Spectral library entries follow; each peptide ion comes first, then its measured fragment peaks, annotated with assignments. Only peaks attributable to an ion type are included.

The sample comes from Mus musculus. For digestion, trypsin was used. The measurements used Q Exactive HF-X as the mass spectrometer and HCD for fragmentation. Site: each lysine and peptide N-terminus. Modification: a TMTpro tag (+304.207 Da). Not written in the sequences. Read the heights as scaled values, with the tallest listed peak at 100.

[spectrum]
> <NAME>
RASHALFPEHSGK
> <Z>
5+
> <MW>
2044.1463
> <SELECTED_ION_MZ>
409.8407
110.072; 100 = imm. H
120.082; 61 = imm. F
378.729; 61 = b4++
414.248; 60 = b5++
470.790; 30 = b6++
595.380; 30 = y3+
508.348; 23 = y2+
366.724; 20 = y4++
544.326; 17 = b7++
357.719; 13 = y4-H2O++
479.772; 11 = y6++
252.822; 8 = b4+++
451.326; 7 = y1+
267.111; 6 = int. EH
225.100; 6 = int. SH
199.109; 5 = int. PE-CO
364.164; 5 = int. PEH
470.766; 5 = y6-H2O++
249.100; 5 = int. EH-H2O
227.104; 4 = int. PE
732.441; 4 = y4+
369.724; 4 = b4-H2O++
310.199; 4 = b3++
276.501; 4 = b5+++
553.310; 4 = y7++
422.241; 3 = y5-H2O++
657.373; 3 = b9++
370.215; 3 = b4-NH3++
405.735; 3 = b5-NH3++
305.217; 3 = whole tag
577.370; 3 = y3-H2O+
217.135; 2 = int. FP-CO
245.130; 2 = int. FP
619.391; 2 = b3+
Estimated confidence: confident

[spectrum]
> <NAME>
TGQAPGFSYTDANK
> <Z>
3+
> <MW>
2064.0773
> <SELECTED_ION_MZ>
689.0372
662.381; 100 = b4+
591.344; 55 = b3+
136.076; 40 = imm. Y
120.081; 33 = imm. F
565.365; 28 = y2+
451.321; 28 = y1+
636.402; 22 = y3+
816.456; 22 = b6+
155.082; 21 = int. PG
751.429; 18 = y4+
634.386; 15 = a4+
852.477; 14 = y5+
305.214; 12 = whole tag
223.108; 11 = int. SY-CO
563.349; 10 = a3+
1032.547; 10 = b8-H2O+
302.151; 8 = int. PGF
963.525; 8 = b7+
389.182; 8 = int. PGFS
406.263; 7 = b1+
251.103; 6 = int. SY
935.530; 6 = a7+
463.285; 6 = b2+
1050.556; 6 = b8+
217.082; 6 = int. TD
548.339; 4 = y2-NH3+
1015.539; 4 = y6+
734.400; 4 = y4-NH3+
235.108; 4 = int. FS
1102.573; 3 = y7+
265.119; 3 = int. YT
189.088; 3 = int. TD-CO
187.072; 3 = int. DA
237.124; 3 = int. YT-CO
619.371; 3 = y3-NH3+
834.465; 2 = y5-H2O+
159.077; 2 = int. DA-CO
835.451; 2 = y5-NH3+
292.130; 2 = int. GFS
Estimated confidence: confident

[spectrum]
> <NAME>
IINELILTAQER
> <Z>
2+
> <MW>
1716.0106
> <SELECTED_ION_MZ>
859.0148
175.119; 100 = y1+
1299.728; 49 = y11+
418.301; 40 = b1+
1186.646; 23 = y10+
774.471; 23 = b4+
390.308; 22 = a1+
943.559; 22 = y8+
887.556; 22 = b5+
1000.638; 15 = b6+
158.093; 13 = y1-NH3+
717.391; 13 = y6+
305.215; 12 = whole tag
357.178; 11 = int. INE
531.388; 10 = b2+
470.262; 9 = int. INEL
830.477; 9 = y7+
503.259; 8 = y4+
1072.603; 7 = y9+
Estimated confidence: confident

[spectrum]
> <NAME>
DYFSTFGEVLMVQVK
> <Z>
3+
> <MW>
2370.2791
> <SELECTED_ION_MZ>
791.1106
451.329; 100 = y1+
120.082; 94 = imm. F
550.398; 67 = y2+
1251.600; 56 = b8+
918.463; 50 = b5+
678.457; 45 = y3+
900.452; 41 = b5-H2O+
730.383; 38 = b3+
777.527; 31 = y4+
817.416; 25 = b4+
334.142; 20 = int. FGE
1065.533; 20 = b6+
187.072; 19 = int. GE
583.314; 19 = b2+
661.428; 18 = y3-NH3+
1122.555; 16 = b7+
799.406; 15 = b4-H2O+
1350.663; 13 = b9+
908.567; 12 = y5+
245.133; 12 = int. LM
420.249; 11 = b1+
228.135; 10 = int. VQ
205.098; 9 = int. FG
286.142; 9 = int. GEV
306.147; 9 = int. TFG
660.445; 7 = y3-H2O+
1021.650; 7 = y6+
1223.604; 6 = a8+
359.177; 5 = int. MVQ
249.125; 5 = int. TF
217.138; 5 = int. LM-CO
229.120; 5 = int. EV
1047.524; 5 = b6-H2O+
1464.747; 5 = b10+ 13C
221.130; 5 = int. TF-CO
702.386; 5 = a3+
213.161; 4 = int. VL
200.141; 4 = int. VQ-CO
1463.749; 4 = b10+
344.202; 4 = int. VLM
Estimated confidence: confident